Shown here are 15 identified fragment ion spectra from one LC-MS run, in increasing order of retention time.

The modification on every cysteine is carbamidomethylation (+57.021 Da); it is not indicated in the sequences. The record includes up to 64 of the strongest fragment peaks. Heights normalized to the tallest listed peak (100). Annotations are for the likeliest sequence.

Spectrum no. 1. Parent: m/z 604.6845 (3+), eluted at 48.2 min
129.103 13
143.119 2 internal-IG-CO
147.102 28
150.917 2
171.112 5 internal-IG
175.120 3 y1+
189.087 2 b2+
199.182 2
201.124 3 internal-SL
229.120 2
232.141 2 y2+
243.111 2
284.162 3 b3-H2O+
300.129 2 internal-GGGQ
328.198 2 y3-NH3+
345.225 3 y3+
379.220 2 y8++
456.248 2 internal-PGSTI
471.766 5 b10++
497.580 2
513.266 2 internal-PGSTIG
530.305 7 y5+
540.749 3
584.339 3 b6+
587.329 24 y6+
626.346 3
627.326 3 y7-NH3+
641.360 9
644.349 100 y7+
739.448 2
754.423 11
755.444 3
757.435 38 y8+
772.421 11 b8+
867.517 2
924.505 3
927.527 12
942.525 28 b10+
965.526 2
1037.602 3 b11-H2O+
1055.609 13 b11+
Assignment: TSLKPGSTIGIIGGGQLGR (99%)
Chemical formula: C78H138N24O25; Calculated mass: 1811.0265 Da; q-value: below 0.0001; Order taken from the database: T1-S2, L3-G6, S7-T8, I9-G10, G15-Q16

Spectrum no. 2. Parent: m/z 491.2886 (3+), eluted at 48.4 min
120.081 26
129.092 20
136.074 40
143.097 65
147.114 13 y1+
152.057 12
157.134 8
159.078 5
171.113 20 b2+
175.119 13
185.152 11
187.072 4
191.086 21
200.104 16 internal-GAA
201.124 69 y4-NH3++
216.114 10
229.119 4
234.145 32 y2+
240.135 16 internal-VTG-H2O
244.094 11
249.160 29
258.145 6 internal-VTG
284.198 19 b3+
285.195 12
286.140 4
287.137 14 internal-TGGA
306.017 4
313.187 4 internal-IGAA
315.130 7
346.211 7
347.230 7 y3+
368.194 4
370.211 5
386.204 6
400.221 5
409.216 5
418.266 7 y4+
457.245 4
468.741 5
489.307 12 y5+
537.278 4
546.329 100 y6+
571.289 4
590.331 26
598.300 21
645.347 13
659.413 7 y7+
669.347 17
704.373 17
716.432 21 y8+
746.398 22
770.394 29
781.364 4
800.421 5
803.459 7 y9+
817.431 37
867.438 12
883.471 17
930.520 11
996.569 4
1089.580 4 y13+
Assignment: VAIVTGGASGIGAAISK (99%)
Chemical formula: C64H114N18O21; Calculated mass: 1470.8406 Da; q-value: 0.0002; Order taken from the database: V1-A2, T5-A8

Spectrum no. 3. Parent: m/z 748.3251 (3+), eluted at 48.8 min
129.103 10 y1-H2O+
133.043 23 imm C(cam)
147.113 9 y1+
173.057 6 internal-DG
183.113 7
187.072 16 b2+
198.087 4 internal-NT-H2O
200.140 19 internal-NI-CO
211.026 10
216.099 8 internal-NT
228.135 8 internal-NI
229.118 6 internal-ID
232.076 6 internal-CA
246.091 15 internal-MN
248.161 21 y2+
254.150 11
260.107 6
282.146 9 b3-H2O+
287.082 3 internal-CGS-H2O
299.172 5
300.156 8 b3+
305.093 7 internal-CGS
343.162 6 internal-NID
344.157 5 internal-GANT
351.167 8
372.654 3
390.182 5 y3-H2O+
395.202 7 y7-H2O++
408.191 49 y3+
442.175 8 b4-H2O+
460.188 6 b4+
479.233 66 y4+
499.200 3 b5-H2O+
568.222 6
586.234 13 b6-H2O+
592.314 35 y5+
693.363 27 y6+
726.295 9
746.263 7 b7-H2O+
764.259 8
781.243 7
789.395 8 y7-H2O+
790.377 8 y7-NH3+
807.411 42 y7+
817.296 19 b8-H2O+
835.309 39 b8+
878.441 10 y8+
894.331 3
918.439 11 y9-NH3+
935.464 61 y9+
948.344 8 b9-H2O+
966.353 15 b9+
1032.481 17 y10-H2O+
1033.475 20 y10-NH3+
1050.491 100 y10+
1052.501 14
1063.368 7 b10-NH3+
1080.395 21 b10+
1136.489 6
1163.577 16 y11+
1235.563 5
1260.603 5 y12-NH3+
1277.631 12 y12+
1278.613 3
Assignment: EGICGSCAMNIDGANTLACTK (99%)
Chemical formula: C87H147N27O34S4; Calculated mass: 2241.9487 Da; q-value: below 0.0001; Order taken from the database: E1-G2, G5-A8

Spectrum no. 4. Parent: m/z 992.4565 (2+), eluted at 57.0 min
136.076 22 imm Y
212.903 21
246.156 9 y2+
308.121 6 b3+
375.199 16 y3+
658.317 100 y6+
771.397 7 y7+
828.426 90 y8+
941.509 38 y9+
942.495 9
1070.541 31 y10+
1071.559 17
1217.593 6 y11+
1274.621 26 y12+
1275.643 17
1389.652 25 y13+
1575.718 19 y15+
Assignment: SGYTGEDGFEIGLPADEAR (99%)
Chemical formula: C85H126N22O33; Calculated mass: 1982.8858 Da; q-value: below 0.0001; Order taken from the database: S1-Y3, G5-E6, P14-D16, A18-R19

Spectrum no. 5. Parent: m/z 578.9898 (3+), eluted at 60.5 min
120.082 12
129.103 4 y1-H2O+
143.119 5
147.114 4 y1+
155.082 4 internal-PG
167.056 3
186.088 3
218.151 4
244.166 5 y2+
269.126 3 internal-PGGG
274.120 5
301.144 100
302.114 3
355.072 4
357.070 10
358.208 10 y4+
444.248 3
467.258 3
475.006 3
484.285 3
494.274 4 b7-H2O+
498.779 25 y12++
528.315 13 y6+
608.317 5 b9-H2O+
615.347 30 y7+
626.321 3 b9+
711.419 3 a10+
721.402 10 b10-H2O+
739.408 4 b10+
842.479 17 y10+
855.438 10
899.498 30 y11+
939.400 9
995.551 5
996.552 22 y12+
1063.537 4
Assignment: GGLGGGLGGLPGGGLSGLGGPK (90%)
Chemical formula: C75H127N23O24; Calculated mass: 1733.9424 Da; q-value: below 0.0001; Order taken from the database: G1-G9, G13-L15, G17-L18

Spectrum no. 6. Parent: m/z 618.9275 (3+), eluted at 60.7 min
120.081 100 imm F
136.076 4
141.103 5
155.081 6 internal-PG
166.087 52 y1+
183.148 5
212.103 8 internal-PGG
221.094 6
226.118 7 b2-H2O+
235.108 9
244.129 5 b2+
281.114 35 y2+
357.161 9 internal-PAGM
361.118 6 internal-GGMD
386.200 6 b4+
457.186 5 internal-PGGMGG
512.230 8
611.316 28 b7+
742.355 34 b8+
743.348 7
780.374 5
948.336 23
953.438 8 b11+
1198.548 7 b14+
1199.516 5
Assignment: KDAAPAGMPGGMGGMGGMDF (90%)
Chemical formula: C76H119N21O25S4; Calculated mass: 1853.7569 Da; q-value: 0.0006; Order taken from the database: K1-D2, P5-G7, P9-G11, M12-G14, M15-M18

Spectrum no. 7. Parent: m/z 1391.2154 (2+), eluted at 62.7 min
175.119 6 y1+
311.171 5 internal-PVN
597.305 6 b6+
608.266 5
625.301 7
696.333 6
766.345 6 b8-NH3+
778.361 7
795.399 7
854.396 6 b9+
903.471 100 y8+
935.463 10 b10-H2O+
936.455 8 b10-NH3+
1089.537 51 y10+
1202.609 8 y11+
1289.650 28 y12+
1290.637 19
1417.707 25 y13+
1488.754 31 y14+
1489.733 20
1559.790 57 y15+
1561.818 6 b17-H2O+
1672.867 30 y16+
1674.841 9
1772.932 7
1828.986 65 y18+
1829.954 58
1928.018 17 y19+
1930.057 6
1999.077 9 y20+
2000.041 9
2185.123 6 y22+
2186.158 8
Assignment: GTPVNQGEAVGVIAAQSIGEPGTQLTMR (90%)
Chemical formula: C117H197N35O41S; Calculated mass: 2780.4127 Da; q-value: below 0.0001; Order taken from the database: G1-Q6, G7-E8, G11-V12, G19-E20, P21-M27

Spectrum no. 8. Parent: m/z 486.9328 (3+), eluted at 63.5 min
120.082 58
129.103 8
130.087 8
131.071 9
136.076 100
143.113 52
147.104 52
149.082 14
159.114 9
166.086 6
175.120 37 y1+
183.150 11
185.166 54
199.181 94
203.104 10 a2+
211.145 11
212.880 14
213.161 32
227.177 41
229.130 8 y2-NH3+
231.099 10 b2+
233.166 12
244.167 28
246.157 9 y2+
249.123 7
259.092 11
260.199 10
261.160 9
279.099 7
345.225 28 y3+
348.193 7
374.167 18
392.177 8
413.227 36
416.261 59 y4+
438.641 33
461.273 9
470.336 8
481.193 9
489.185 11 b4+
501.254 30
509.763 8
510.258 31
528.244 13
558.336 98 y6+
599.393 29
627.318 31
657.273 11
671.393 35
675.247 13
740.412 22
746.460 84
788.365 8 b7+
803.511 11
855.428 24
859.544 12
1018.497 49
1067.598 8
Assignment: TEEELSVLAAAVAR (99%)
Chemical formula: C62H107N17O23; Calculated mass: 1457.7726 Da; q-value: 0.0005; Order taken from the database: T1-E2, L5-V7
Probably co-isolated: VLIIYDIVDHTR/3 at m/z 486.28, with b2+ at 213.161 | y3+ at 413.227 | y5+ at 627.318 | y7+ at 855.428 | y8+ at 1018.497

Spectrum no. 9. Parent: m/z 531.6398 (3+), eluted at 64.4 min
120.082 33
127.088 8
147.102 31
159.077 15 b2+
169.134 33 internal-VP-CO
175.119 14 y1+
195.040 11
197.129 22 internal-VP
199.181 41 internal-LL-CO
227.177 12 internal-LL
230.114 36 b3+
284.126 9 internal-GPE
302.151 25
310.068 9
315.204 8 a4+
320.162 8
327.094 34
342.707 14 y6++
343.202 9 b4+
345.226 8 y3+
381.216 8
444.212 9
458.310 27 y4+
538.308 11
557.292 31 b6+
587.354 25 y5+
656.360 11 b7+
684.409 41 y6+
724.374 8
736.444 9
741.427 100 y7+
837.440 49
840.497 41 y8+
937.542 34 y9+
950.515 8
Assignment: TGAIVDVPVGPELLGR (99%)
Chemical formula: C71H121N19O22; Calculated mass: 1591.8934 Da; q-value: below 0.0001; Order taken from the database: T1-G2, V5-D6, L14-G15

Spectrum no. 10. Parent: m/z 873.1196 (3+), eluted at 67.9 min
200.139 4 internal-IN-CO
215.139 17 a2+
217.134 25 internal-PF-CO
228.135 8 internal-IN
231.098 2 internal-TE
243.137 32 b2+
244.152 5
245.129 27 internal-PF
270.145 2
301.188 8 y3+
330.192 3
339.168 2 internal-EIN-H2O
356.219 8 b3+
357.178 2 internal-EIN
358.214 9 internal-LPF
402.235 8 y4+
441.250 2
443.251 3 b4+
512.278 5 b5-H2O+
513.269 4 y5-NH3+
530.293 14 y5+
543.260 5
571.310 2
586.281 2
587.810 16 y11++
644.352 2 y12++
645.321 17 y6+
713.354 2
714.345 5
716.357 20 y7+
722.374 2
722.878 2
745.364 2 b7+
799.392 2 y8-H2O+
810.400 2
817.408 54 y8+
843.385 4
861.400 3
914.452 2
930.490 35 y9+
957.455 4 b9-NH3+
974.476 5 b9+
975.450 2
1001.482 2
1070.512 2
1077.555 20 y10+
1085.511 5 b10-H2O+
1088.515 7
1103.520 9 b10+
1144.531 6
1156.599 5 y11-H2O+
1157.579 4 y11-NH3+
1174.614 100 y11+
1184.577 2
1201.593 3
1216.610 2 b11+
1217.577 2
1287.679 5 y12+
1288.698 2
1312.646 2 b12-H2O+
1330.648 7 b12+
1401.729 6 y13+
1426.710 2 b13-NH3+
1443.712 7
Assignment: IELSSSQQTEINLPFITADQTGPK (99%)
Chemical formula: C114H185N29O41; Calculated mass: 2616.3283 Da; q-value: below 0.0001; Order taken from the database: I1-E2, S5-Q7, Q8-T9, G22-K24

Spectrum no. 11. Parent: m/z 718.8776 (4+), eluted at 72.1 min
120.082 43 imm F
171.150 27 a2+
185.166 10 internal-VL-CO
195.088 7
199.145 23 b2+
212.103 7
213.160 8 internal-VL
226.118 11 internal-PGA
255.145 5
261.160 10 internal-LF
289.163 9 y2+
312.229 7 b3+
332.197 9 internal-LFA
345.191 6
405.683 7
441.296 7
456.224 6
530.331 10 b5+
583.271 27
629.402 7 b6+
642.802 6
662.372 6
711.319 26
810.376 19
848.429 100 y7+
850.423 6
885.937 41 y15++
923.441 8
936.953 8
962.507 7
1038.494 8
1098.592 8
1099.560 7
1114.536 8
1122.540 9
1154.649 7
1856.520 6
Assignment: VVLFAVPGAFTPTCSLNHLPGYLENR (90%)
Chemical formula: C132H202N34O36S; Calculated mass: 2871.4742 Da; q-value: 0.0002; Order taken from the database: F4-A5, P7-T11, P12-L19, P20-E24, N25-R26

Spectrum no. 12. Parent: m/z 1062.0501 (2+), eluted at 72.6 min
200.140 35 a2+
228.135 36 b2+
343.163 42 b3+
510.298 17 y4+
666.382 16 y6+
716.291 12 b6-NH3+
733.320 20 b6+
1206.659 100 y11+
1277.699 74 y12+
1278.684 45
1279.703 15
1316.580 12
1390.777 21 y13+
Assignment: NIDFNEIAPVLCAGVTVYK (90%)
Chemical formula: C96H151N23O29S; Calculated mass: 2122.0769 Da; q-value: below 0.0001; Order taken from the database: N1-I2, F4-E6, P9-A13, G14-V15, T16-K19

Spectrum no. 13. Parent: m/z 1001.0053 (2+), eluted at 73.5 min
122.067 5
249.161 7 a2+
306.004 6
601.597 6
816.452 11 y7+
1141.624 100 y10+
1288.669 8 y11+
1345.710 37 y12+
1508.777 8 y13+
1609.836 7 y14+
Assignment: LYDTYGFPLDLTQDALR (90%)
Chemical formula: C92H137N21O29; Calculated mass: 1999.9891 Da; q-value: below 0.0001; Order taken from the database: L1-D3, P8-D10, L11-R17

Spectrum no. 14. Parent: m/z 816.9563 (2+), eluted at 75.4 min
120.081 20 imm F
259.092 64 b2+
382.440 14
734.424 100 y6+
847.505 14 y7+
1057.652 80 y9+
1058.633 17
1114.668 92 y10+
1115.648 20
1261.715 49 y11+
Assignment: EEIFGPLLPVISYR (90%)
Chemical formula: C78H121N17O21; Calculated mass: 1631.8923 Da; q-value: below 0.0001; Order taken from the database: P6-L7, P9-R14

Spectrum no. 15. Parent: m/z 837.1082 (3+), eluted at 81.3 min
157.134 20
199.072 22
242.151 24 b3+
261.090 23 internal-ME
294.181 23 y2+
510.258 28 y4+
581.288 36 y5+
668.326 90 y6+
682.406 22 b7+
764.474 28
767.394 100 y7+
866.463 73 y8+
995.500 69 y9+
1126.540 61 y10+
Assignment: VAALLDVMQLSEIMEVVSADTFK (90%)
Chemical formula: C111H185N25O36S2; Calculated mass: 2508.2855 Da; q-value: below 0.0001; Order taken from the database: V1-A3, L4-V7, M8-I13, D20-T21, F22-K23

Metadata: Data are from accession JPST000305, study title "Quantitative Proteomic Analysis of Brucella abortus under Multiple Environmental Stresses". The sample under study is from Brucella abortus. Conditions of this sample: strain: 104-M; material: cells. The digesting enzyme was trypsin. Instrument for these spectra: Q Exactive.